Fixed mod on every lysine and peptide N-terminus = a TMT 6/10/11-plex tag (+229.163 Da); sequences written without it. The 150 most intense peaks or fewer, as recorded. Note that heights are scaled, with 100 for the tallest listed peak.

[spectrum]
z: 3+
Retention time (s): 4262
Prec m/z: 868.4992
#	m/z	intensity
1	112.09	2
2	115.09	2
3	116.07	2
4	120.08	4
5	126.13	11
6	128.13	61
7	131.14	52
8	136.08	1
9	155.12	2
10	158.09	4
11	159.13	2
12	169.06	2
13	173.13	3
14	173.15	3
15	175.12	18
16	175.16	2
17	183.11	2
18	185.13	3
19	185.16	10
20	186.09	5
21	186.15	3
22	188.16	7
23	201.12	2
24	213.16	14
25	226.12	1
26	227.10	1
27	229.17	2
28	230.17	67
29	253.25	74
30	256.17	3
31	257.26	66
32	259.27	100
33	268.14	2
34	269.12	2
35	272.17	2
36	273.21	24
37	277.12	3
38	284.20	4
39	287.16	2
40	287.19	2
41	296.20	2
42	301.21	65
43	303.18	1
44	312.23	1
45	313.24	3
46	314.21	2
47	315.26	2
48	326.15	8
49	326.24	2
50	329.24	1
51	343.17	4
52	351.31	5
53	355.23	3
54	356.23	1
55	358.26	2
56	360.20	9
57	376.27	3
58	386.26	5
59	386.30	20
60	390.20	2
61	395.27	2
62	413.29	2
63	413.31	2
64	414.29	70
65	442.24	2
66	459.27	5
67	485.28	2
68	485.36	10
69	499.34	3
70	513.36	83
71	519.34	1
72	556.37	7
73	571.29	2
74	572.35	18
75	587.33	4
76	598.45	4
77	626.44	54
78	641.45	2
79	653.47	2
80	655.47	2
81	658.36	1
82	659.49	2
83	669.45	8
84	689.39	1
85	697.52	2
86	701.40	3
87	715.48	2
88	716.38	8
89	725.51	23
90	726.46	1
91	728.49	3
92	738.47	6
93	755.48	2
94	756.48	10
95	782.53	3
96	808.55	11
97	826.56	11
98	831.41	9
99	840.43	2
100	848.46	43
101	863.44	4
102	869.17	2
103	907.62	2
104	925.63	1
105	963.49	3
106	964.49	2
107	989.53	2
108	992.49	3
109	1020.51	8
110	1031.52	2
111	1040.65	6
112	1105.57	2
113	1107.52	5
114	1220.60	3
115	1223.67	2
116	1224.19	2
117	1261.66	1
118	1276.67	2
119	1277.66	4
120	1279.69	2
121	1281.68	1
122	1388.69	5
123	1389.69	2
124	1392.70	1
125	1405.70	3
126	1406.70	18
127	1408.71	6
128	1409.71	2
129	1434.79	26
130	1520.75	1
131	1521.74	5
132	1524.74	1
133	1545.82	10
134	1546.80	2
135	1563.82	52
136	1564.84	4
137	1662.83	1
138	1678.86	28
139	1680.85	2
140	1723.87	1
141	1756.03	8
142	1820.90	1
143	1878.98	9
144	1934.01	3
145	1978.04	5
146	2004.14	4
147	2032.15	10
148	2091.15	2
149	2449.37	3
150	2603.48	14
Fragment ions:
ion	m/z
y1 +R	175.12
y2 +Q	303.18
y3 +G	360.20
y4 +V	459.27
y5 +L	572.35
y6 +E	701.40
y7 +F	848.46
y8 +D	963.49
y9 +G	1020.51
y10^2 +K	689.39
y11 +G	1434.79
y12 +E	1563.82
y13 +N(deam)	1678.86
y15 +TV	1878.98
y16 +V	1978.04
y16^2	989.53
b1 +A	301.21
b2 +I	414.29
b3 +V	513.36
b4 +I	626.44
b5 +V	725.51
b6 +T	826.56
b7 +V	925.63
b8 +N(deam)	1040.65
b13	1756.03
b15 +FE	2032.15
y1-NH3	158.09
y3-NH3	343.17
y4-NH3	442.24
y12-H2O	1545.82
b6-H2O	808.55
b7-H2O	907.62
a1	273.21
a2	386.30
a3	485.36
a4	598.45
a5	697.52
a15	2004.14
prec	2603.48
internal VT-CO	173.13
internal VT-H2O	183.11
internal IV-CO	185.16
internal GQ	186.09
internal VT	201.12
internal IV	213.16
internal FE	277.12
internal IVT-H2O	296.20
internal VIV	312.23
internal IVT	314.21
internal IVI	326.24
internal FEL	390.20
internal GKGD	587.33
immonium R-NH3	112.09
immonium F	120.08
whole tag	230.17
tag reporter	126.13
tag reporter	128.13
tag reporter	131.14
y8 M+1	964.49
Best match: AIVIVTVN(deam)EGKGDFELVGQR [99%]
Error: +0.8 ppm; Explained intensity: 64%; Bond coverage: 19 of 19; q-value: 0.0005

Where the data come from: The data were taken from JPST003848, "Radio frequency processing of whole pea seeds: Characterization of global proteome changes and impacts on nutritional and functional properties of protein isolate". The sample under study is from Lathyrus oleraceus subsp. oleraceus. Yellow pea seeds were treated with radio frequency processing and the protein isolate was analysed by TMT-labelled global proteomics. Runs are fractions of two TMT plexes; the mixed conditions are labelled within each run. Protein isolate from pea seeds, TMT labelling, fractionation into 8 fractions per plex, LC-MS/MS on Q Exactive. Proteolysis: trypsin. The spectra were recorded on Q Exactive.